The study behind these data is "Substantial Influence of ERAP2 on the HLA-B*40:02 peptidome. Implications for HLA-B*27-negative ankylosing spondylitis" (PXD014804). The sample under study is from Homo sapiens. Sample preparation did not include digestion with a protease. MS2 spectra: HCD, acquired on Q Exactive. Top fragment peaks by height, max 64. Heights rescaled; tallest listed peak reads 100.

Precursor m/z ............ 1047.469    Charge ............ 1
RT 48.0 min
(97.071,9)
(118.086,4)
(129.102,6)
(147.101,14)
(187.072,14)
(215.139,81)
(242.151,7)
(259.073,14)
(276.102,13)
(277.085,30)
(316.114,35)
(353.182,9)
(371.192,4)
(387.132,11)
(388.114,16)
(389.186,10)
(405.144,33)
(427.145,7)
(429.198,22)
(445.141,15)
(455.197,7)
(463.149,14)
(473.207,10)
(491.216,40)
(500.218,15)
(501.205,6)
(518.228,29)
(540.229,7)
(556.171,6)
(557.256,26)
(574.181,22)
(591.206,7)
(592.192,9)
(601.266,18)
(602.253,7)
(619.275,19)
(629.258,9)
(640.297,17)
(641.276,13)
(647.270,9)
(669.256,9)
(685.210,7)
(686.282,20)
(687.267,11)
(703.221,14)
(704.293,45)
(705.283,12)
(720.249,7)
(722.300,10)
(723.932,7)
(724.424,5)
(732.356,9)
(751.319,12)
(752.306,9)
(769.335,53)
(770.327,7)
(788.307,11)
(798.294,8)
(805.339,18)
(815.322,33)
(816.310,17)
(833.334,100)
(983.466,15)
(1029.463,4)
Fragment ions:
- 118.09: y1
- 215.14: y2
- 491.22: y4
- 619.28: y5
- 732.36: y6
- 187.07: b2
- 316.11: b3
- 429.20: b4
- 557.26: b5
- 704.29: b6
- 833.33: b7
- 473.21: y4-H2O
- 601.27: y5-H2O
- 602.25: y5-NH3
- 540.23: b5-NH3
- 640.30: b6-CH4SO
- 686.28: b6-H2O
- 687.27: b6-NH3
- 769.34: b7-CH4SO
- 815.32: b7-H2O
- 816.31: b7-NH3
- 805.34: a7
- 983.47: p-CH4SO
- 1029.46: p-H2O
- 242.15: int(LQ)
- 259.07: int(M[+15.9949]E-H2O)
- 276.10: int(QM[+15.9949])
- 277.09: int(M[+15.9949]E)
- 353.18: int(ELQ-H2O)
- 371.19: int(ELQ)
- 387.13: int(QM[+15.9949]E-H2O)
- 389.19: int(LQM[+15.9949])
- 405.14: int(QM[+15.9949]E)
- 518.23: int(ELQM[+15.9949])
Peptide call: GEELQM[+15.9949]EPV (confident)
Chemical formula: C43H70N10O18S | Monoisotopic mass: 1046.4590 Da | Intensity explained: 72% | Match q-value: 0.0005 | Observed mass: 1046.462 Da